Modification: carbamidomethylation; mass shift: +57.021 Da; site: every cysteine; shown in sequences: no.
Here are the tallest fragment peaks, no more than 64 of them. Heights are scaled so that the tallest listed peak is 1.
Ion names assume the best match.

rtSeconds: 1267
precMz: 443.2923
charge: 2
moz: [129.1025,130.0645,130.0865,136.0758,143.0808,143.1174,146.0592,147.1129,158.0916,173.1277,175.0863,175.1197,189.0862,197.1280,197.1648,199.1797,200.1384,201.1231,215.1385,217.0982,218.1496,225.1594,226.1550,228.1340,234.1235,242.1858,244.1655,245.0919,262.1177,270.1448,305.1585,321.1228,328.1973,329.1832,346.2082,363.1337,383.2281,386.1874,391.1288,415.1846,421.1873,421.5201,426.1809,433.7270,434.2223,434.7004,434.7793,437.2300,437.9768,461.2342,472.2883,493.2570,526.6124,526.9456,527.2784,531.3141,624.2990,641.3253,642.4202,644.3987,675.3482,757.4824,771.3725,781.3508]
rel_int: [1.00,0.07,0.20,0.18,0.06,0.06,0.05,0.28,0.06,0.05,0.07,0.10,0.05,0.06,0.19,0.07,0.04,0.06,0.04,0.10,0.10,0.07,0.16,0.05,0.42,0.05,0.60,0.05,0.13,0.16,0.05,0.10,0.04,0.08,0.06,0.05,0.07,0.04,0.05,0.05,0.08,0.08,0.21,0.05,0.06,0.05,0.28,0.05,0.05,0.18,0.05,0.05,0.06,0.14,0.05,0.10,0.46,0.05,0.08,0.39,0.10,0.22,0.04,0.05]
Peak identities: [(147.1129, "y1 +K"), (244.1655, "y2 +P"), (531.3141, "y5 +SSL"), (644.3987, "y6 +L"), (757.4824, "y7 +I"), (242.1858, "b2 +KI"), (642.4202, "b6"), (129.1025, "y1-H2O"), (130.0865, "y1-NH3"), (226.1550, "y2-H2O"), (225.1594, "b2-NH3"), (434.7793, "parent-NH3++")]
Peptide call: KILSSLPK (85%); or KLLSSLPK (15%)
Modifications: none | Molecular formula: C41H76N10O11 | Mass error: +0.6 ppm | Share of listed intensity explained: 42% | Cleavages seen: 5 of 7 | Precursor neutral mass: 884.570 Da | Order not shown by the fragments: S4-L6
Probably mixed in: NFYDQAK (2+), giving y2 218.1496, b2 262.1177, y3 346.2082, y4 461.2342, y5 624.2990, y6 771.3725

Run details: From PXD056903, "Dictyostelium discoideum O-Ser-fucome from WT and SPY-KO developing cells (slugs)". In terms of species, the sample is from Dictyostelium discoideum. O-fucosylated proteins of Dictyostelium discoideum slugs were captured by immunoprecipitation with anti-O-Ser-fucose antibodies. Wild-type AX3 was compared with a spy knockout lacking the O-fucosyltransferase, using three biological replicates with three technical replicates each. Sample details: strain: AX3; genotype: wild type; treatment: immunoprecipitation with anti-O-Ser-fucose antibody; extract: anti-FOS immunoprecipitate. Enzyme: trypsin. The spectra come from Q Exactive Plus, and fragmentation was by HCD.